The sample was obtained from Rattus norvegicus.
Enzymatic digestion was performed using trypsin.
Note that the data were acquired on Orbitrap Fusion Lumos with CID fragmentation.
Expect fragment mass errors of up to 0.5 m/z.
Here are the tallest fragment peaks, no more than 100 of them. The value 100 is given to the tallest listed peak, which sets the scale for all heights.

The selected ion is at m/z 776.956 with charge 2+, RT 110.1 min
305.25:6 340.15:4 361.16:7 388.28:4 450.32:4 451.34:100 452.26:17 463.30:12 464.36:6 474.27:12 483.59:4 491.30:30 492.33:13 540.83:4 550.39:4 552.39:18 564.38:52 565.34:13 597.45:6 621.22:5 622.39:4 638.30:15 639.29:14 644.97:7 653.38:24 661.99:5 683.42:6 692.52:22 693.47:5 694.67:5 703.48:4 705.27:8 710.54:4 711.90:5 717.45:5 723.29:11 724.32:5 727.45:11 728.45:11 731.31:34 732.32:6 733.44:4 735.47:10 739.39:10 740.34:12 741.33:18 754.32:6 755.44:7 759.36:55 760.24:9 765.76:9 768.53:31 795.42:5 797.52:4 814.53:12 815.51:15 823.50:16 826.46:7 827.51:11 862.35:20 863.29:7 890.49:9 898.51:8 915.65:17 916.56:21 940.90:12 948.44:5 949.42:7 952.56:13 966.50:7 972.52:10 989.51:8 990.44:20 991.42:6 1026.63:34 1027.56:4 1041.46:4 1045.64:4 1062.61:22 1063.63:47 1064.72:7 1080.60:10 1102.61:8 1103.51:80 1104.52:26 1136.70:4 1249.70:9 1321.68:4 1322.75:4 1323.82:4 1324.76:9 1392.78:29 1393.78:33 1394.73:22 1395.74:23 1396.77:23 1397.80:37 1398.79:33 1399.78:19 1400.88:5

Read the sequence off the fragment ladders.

For precursor m/z 776.956 and charge 2+: neutral mass 1551.897 Da.

y series, C-terminal residue first, counted from water plus a proton (19.018):
y1 451.34: +432.32 = K(+304.21)
y2 564.38: +113.04 = L/I
y3 727.45: +163.07 = Y
y4 814.53: +87.08 = S
y5 915.65: +101.12 = T
y6 1062.61: +146.96 = F
Going from the last y ion to the whole peptide (MH+): 490.29 = W with the terminal +304.21

b ladder, starting at 1.007 for a proton, read from the N-terminus:
b1 491.30: +490.29 = W with the terminal +304.21
b2 638.30: +147.00 = F
b3 739.39: +101.09 = T
b4 826.46: +87.07 = S
b5 989.51: +163.05 = Y
b6 1102.61: +113.10 = L/I
Whole peptide (MH+, less water) minus the last b ion: 432.28 = K(+304.21)

It matches [TMTpro]-WFTSYLK[TMTpro], which is 1551.895 Da by calculation. The ladders do not distinguish L from I.

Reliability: very strong, 99%
Fragment ions: 451.34: y1, 452.26: y1 isotope, 463.30: a1, 491.30: b1, 492.33: b1 isotope, 564.38: y2, 565.34: y2 isotope, 638.30: b2, 710.54: y3-NH3, 727.45: y3, 739.39: b3, 797.52: y4-NH3, 814.53: y4, 826.46: b4, 898.51: y5-NH3, 915.65: y5, 989.51: b5, 1045.64: y6-NH3, 1062.61: y6, 1102.61: b6